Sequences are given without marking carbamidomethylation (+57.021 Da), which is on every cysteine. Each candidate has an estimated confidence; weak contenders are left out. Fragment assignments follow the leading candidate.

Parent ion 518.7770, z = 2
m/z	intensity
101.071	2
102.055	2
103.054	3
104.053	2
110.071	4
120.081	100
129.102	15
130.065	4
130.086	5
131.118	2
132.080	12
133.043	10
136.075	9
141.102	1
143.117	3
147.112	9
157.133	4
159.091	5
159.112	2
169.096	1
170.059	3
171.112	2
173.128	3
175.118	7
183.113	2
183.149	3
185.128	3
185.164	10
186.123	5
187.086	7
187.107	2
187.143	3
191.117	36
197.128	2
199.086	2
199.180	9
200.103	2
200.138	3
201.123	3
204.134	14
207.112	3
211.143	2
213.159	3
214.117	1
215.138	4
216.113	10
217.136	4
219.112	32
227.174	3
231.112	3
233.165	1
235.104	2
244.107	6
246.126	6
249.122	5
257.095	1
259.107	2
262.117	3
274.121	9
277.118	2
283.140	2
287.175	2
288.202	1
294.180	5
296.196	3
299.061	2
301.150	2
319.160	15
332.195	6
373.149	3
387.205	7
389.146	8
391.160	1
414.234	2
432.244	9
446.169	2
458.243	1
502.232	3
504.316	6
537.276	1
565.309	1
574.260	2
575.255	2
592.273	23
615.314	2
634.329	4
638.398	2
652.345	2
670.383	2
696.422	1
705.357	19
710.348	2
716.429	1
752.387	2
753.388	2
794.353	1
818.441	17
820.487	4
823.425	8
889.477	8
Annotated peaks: 147.112 y1+ +K | 204.134 y2+ +G | 319.160 y3+ +D | 432.244 y4+ +L | 592.273 y5+ +C | 705.357 y6+ +L | 818.441 y7+ +L | 889.477 y8+ +A | 219.112 b2+ +FA | 332.195 b3+ +L | 129.102 y1-H2O+ | 130.086 y1-NH3+ | 186.123 y2-H2O+ | 187.107 y2-NH3+ | 301.150 y3-H2O+ | 414.234 y4-H2O+ | 574.260 y5-H2O+ | 191.117 a2+ | 157.133 internal AL-CO | 185.128 internal AL | 199.180 internal LL-CO | 227.174 internal LL | 246.126 internal LC-CO | 274.121 internal LC | 387.205 internal LLC | 389.146 internal CLD | 446.169 internal CLDG | 458.243 internal ALLC | 502.232 internal LCLD | 120.081 immonium F | 133.043 immonium C(cam)
Candidates: {"FALLCLDGK": "99%"}
Modifications: only the fixed ones
Backbone bonds with an ion: 8 of 8
Protein's organism: Homo sapiens
Neutral mass: 1035.539 Da
Order taken from the database: none

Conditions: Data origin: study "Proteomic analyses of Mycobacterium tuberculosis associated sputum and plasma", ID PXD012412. Organisms in this study: Mycobacterium tuberculosis and Homo sapiens. Sample details: extract: FASP tryptic digest. Enzyme: trypsin. Fragment spectra were generated by HCD and measured on Q Exactive.